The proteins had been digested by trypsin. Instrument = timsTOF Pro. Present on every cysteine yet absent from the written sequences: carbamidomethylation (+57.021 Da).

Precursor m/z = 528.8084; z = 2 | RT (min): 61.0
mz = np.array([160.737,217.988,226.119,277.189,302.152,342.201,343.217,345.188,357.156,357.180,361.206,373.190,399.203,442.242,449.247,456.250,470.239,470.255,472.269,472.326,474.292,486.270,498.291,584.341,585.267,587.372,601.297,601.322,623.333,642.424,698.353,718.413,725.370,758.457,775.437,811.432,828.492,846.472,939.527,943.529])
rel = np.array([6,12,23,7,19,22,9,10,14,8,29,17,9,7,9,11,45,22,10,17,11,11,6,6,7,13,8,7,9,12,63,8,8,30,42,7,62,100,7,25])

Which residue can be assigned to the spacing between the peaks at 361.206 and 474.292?
Between the peaks lies a gap of 113.086, matching leucine or isoleucine (L/I), for which the residue mass is 113.084.

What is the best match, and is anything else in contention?
LPAGMLIDVK - secure

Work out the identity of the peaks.
- 226.12: internal PAG
- 302.15: internal GML
- 342.20: internal LID
- 357.16: internal PAGM
- 361.21: y3
- 373.19: internal AGML
- 470.24: b5
- 472.27: y9^2
- 474.29: y4
- 587.37: y5
- 718.41: y6
- 775.44: y7
- 811.43: b8
- 846.47: y8
- 943.53: y9

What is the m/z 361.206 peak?
mz=361.206; ion=y3; description=the last 3 residues (DVK), charge 1+

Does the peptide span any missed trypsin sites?
It has none.

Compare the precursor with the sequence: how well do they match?
Theoretical m/z = 528.8097, thus error = -2.5 ppm.